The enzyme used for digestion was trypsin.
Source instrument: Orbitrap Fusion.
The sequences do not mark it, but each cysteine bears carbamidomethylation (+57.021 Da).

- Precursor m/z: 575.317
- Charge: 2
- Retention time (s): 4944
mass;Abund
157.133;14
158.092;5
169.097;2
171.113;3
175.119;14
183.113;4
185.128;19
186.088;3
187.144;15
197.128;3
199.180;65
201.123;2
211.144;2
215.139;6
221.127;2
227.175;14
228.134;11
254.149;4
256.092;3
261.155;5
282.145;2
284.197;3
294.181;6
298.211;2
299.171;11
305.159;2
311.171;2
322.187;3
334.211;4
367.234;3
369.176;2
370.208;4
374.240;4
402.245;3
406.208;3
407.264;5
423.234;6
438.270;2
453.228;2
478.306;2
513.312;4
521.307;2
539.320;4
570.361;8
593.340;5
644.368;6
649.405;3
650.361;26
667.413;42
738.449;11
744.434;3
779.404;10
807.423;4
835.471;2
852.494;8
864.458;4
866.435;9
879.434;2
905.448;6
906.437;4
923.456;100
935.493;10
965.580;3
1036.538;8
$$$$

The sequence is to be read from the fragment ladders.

The 2+ precursor ion, m/z 575.317, has neutral mass 1148.619 Da.

In the y series, reading runs from the C-terminus and begins at water plus a proton (19.018):
y1 175.119: +156.101 = R
y2 322.187: +147.068 = F
y3 423.234: +101.047 = T
y5 593.340: +170.106 = a gap that may be A + V, or G + L/I (this step gives no order)
y6 650.361: +57.021 = G
y7 779.404: +129.043 = E
y8 866.435: +87.031 = S
y9 923.456: +57.021 = G
y10 1036.538: +113.082 = L/I
MH+ exceeds the last y ion by 113.09, corresponding to L/I

b ions: N-terminus first, starting mass one proton (1.007):
b2 227.175: +226.168 = a mass that would fit L/I + L/I
b3 284.197: +57.022 = G

Combined: LLGSEG<170.106>TFR. These steps give only the mass of each gap. I and L are not distinguished.

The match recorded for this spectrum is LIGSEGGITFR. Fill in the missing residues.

170.106 = GI (calculated 170.106)
Its calculated mass is 1148.619 Da, and the precursor gives 1148.619.

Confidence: confident, 99%
Matched peaks:
158.092,y1-NH3
171.113,int(IG)
175.119,y1
187.144,int(IT-CO)
197.128,int(IT-H2O)
199.180,a2
215.139,int(IT)
227.175,b2
228.134,int(GGI)
284.197,b3
305.159,y2-NH3
322.187,y2
406.208,y3-NH3
423.234,y3
453.228,y9-H2O++
593.340,y5
650.361,y6
779.404,y7
866.435,y8
905.448,y9-H2O
906.437,y9-NH3
923.456,y9
1036.538,y10